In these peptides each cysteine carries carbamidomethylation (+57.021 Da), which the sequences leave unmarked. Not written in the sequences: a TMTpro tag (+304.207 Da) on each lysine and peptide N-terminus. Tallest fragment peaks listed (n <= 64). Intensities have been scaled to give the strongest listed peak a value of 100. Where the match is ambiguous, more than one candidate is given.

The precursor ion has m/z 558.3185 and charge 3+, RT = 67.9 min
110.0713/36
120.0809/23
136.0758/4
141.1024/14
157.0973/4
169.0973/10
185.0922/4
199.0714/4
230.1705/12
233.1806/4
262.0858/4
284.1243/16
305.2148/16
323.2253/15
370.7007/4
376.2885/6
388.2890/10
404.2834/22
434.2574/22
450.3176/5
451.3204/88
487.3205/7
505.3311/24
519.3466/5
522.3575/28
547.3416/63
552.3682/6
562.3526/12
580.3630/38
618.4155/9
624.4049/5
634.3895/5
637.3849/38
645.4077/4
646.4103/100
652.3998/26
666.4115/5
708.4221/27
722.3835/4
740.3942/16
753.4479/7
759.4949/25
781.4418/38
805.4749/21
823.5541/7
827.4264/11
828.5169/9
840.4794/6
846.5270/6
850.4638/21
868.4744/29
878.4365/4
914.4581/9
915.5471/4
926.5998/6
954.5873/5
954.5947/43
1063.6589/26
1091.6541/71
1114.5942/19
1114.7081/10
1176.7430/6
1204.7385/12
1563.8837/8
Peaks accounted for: whole tag 305.21; y3 2+ 370.70; b1 434.26; y1 451.32; a2 519.35; b2 547.34; y2-H2O 562.35; y2 580.36; a3 618.42; b3 646.41; y3-H2O 722.38; y3 740.39; b4 759.49; y4 827.43; b5-H2O 828.52; b5 846.53; y5 914.46; b6-H2O 915.55
Interpretation: ELVLSSCEK
Chance of being right: 99%
Could also be: none close
Modified residues: only the fixed ones; Calculated monoisotopic mass: 1671.9363 Da; Error: -1.5 ppm; Protein match: BRCA2 and CDKN1A interacting protein (Bccip, D3ZB65); Location: 203-211; Measured neutral mass: 1671.934 Da

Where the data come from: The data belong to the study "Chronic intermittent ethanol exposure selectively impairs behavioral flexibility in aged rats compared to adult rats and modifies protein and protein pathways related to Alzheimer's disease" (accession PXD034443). Material from Rattus norvegicus was analysed. The sample: material: hippocampus; time: young adult (8 weeks old at start); tmt mix: ethanol gavage and water gavage rats; fraction: 2. Digestion enzyme: trypsin. The mass spectrometer used for acquisition was Q Exactive HF.